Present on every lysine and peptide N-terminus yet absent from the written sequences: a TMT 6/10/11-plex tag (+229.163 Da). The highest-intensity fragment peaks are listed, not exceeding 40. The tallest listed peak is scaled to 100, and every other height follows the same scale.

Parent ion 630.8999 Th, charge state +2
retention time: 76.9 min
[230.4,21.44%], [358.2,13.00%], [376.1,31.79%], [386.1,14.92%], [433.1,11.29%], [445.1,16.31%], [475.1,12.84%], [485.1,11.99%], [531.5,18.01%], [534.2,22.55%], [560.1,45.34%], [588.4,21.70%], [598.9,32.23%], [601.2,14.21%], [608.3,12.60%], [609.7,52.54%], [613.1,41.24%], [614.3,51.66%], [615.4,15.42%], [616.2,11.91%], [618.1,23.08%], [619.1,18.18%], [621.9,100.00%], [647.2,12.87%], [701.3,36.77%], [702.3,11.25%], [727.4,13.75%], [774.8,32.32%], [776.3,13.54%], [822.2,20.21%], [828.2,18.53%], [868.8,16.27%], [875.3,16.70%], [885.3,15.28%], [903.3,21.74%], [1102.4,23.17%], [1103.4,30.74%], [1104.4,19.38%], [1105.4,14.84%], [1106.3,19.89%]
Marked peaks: 376.1 is y1; 433.1 is y2; 534.2 is y3; 647.2 is y4; 776.3 is y5; 875.3 is y6; 386.1 is b2; 485.1 is b3; 614.3 is b4; 727.4 is b5; 828.2 is b6; 885.3 is b7; 358.2 is a2 or y1-H2O; 621.9 is precursor-H2O++; 615.4 is b4 M+1
Possible peptides:
* GVVEITGK: very strong
Modifications: only the fixed ones; Precursor mass error: -0.2 ppm; Matched intensity: 38%; Bond coverage: 6 of 7; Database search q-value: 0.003; Protein's organism: Homo sapiens; Observed mass: 1259.785 Da; Cleavage: one end was not made by the enzyme; Order taken from the database: G1-V2

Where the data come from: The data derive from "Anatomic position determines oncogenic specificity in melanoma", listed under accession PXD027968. Sample origin: Homo sapiens. Cell lysis, anti-V5 immunoprecipitation on Protein G beads, on-bead trypsin/LysC digestion, TMT11-plex labelling, high-pH reversed-phase fractionation into 4 fractions; EASY-nLC 1200 with Orbitrap Fusion Lumos, MS3 SPS. Experimental condition: strain: WM3918; material: melanoma cells; genotype: CRKL overexpression; extract: anti-V5 immunoprecipitation; multiplexed groups: V5-tagged CRKL bait (6 replicates) and untagged CRKL control (5 replicates). Protease: trypsin. Acquisition details: instrument Orbitrap Fusion Lumos, fragmentation CID. Expect fragment mass errors of up to 0.5 m/z.